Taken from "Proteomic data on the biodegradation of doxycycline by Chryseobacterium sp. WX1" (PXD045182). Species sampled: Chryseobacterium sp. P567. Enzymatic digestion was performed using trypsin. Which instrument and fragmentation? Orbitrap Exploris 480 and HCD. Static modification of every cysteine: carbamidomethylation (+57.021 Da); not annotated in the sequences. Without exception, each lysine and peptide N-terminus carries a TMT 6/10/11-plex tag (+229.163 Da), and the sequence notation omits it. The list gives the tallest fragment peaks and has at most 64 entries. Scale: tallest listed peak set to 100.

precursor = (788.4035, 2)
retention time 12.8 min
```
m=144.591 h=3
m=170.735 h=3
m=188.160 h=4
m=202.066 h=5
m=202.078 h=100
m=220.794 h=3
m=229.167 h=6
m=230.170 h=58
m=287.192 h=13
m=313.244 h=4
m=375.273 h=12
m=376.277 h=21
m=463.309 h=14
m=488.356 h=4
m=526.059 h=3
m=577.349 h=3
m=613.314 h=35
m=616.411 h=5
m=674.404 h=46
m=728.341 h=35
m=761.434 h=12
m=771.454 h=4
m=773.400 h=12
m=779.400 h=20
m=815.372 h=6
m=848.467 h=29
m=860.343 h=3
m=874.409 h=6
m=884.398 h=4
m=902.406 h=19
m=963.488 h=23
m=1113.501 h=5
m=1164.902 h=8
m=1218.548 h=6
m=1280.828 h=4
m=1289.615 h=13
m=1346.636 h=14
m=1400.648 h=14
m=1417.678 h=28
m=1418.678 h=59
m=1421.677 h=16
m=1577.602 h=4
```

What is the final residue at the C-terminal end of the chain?
Residue: lysine (K).

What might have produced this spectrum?
GPNDDSSPNSK
Assignment confidence: high
Could also be: none found

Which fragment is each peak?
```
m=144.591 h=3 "?"
m=170.735 h=3 "?"
m=188.160 h=4 "?"
m=202.066 h=5 "?"
m=202.078 h=100 "?"
m=220.794 h=3 "?"
m=229.167 h=6 "?"
m=230.170 h=58 "intact tag"
m=287.192 h=13 "b_1"
m=313.244 h=4 "?"
m=375.273 h=12 "?"
m=376.277 h=21 "y_1"
m=463.309 h=14 "y_2"
m=488.356 h=4 "?"
m=526.059 h=3 "?"
m=577.349 h=3 "y_3"
m=613.314 h=35 "b_4"
m=616.411 h=5 "?"
m=674.404 h=46 "y_4"
m=728.341 h=35 "b_5"
m=761.434 h=12 "y_5"
m=771.454 h=4 "?"
m=773.400 h=12 "?"
m=779.400 h=20 "precursor-H2O++"
m=815.372 h=6 "b_6"
m=848.467 h=29 "y_6"
m=860.343 h=3 "?"
m=874.409 h=6 "a_7"
m=884.398 h=4 "b_7-H2O"
m=902.406 h=19 "b_7"
m=963.488 h=23 "y_7"
m=1113.501 h=5 "b_9"
m=1164.902 h=8 "?"
m=1218.548 h=6 "?"
m=1280.828 h=4 "?"
m=1289.615 h=13 "y_10"
m=1346.636 h=14 "?"
m=1400.648 h=14 "?"
m=1417.678 h=28 "?"
m=1418.678 h=59 "?"
m=1421.677 h=16 "?"
m=1577.602 h=4 "?"
```

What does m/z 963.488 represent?
It is y_7 at m/z 963.488: the last 7 residues (DSSPNSK), charge 1+.

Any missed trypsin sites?
Zero missed sites.

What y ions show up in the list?
y1, y2, y3, y4, y5, y6, y7 and y10.

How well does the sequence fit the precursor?
The theoretical value, m/z 788.4044, yields a relative error of -1.1 ppm.